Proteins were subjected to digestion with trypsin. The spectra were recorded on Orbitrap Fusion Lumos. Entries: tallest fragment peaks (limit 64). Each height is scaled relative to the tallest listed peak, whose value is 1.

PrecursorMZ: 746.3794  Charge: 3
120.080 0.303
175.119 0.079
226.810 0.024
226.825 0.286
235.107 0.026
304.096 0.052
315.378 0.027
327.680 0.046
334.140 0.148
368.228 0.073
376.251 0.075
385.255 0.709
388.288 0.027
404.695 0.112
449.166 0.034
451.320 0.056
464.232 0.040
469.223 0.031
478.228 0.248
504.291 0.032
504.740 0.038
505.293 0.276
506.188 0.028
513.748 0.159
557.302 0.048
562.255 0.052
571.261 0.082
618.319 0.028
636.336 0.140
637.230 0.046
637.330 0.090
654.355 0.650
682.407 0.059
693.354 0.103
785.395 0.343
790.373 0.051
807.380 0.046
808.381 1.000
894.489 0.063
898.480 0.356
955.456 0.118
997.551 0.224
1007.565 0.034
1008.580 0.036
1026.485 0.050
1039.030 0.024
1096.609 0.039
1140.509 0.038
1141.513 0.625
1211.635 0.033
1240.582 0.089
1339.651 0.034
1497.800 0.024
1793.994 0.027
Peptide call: (tmtpro)-AEMGDFADVVLMPGDPLR
Certainty: high
Close rivals: none close
Modified residues: a TMTpro tag on the N-terminus
Chemical formula: C92[13C]7H158N22[15N]2O30S2
Mass error: -1.3 ppm
Intensity explained: 78%
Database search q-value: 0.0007
Observed mass: 2236.116 Da
Termini: one end was not made by the enzyme
Peak identities: 175.12: y1 +R; 385.26: y3 +PL; 557.30: y5 +GD; 654.36: y6 +P; 327.68: y6++; 785.40: y7 +M; 898.48: y8 +L; 997.55: y9 +V; 1096.61: y10 +V; 1211.64: y11 +D; 376.25: b1 +(tmtpro)-A; 505.29: b2 +E; 636.34: b3 +M; 693.35: b4 +G; 808.38: b5 +D; 955.46: b6 +F; 1026.49: b7 +A; 1141.51: b8 +D; 1240.58: b9 +V; 1339.65: b10 +V; 368.23: y3-NH3; 637.33: y6-NH3; 618.32: b3-H2O; 790.37: b5-H2O; 304.10: MGD internal; 334.14: DFA internal; 449.17: DFAD internal; 120.08: imm F